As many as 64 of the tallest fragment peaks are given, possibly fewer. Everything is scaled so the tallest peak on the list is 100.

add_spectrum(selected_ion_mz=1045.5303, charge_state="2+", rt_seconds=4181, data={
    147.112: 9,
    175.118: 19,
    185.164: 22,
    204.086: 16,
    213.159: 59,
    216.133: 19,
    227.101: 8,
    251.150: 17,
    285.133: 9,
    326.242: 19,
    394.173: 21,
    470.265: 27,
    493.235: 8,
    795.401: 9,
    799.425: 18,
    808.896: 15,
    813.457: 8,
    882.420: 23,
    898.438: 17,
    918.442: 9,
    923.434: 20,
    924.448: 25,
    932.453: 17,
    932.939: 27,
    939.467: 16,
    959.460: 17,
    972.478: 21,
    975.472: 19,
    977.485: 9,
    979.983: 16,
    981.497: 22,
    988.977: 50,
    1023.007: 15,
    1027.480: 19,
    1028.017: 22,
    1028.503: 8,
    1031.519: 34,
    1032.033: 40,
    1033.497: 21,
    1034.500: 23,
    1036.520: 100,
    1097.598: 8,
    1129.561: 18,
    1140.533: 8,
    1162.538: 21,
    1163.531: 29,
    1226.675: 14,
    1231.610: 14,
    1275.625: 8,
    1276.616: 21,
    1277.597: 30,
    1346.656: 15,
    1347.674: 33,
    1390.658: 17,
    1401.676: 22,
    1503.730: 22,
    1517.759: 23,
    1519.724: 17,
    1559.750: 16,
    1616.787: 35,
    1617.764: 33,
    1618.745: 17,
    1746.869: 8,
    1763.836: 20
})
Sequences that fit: {"IVIFGGTGNTGLC(+57.02)SLEHSVK isolated at M+1": "likely, 70%", "another sequence or form": "long shot, 30%"}
Measured neutral mass: 2089.046 Da (M+1 peak)
Assigned peaks: 147.112 -> y1, 185.164 -> a2, 213.159 -> b2, 326.242 -> b3, 470.265 -> y4, 799.425 -> y7, 808.896 -> y16^2, 882.420 -> y17^2, 959.460 -> y8, 979.983 -> y19-NH3^2, 1036.520 -> parent-NH3^2, 1129.561 -> y10, 1401.676 -> y13, 1559.750 -> y15, 1616.787 -> y16, 1763.836 -> y17

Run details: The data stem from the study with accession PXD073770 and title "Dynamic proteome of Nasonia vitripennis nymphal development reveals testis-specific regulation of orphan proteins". The origin of the sample is Nasonia vitripennis. enzyme=trypsin. Data acquired on Q Exactive HF.